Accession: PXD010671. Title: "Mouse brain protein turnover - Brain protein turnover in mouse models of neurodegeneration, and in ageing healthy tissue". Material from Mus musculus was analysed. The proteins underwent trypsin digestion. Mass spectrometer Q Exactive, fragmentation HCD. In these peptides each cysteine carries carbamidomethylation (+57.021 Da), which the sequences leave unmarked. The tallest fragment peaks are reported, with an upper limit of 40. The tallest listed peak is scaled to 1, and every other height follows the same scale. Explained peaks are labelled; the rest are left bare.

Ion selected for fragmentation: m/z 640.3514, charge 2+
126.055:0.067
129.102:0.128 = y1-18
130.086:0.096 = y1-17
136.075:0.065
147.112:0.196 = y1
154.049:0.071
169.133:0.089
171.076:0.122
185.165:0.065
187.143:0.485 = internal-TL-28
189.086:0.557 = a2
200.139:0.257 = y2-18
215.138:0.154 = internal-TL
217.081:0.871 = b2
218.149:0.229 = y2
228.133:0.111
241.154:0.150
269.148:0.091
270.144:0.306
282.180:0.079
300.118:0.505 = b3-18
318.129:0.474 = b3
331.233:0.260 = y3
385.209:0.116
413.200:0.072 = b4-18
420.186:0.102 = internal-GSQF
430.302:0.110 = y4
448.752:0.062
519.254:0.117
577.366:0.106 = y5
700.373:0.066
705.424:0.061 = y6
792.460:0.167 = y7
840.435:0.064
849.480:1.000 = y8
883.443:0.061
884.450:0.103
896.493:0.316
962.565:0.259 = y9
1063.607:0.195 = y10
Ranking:
#1 SETLGSQFVLAK (firm, 99%)
Modified residues: none
Calculated mass: 1278.6820 Da
Bonds covered: 10 of 11
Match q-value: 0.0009
Protein's organism: Mus musculus
Order not shown by the fragments: S1-E2